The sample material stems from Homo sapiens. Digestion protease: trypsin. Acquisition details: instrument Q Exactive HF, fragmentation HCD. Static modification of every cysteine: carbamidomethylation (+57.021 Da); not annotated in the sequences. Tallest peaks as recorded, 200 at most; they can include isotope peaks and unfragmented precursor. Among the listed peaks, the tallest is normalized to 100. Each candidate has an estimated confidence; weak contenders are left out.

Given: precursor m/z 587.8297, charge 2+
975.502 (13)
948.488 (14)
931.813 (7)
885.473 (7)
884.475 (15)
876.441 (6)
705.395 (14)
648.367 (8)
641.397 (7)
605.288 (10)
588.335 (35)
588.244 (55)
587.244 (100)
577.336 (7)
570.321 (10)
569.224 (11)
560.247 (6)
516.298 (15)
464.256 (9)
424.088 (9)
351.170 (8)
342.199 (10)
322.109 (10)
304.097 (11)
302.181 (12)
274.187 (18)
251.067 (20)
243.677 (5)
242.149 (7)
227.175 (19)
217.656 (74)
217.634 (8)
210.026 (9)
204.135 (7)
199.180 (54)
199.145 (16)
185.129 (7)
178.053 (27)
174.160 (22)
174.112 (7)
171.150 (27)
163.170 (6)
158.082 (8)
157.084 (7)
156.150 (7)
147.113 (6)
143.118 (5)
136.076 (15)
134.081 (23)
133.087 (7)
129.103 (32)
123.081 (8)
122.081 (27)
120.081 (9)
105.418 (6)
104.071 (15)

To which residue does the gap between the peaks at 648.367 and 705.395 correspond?
The observed gap, 57.028, agrees with the residue mass of glycine (G), 57.021.

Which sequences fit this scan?
* LLDQGALLM[Oxidation]GK: confident

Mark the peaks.
147.113	y1
204.135	y2
351.170	y3
464.256	y4
577.336	y5
648.367	y6
705.395	y7
948.488	y9
227.175	b2
342.199	b3
129.103	y1-H2O
641.397	y7-CH4SO
199.180	a2
242.149	int(GAL)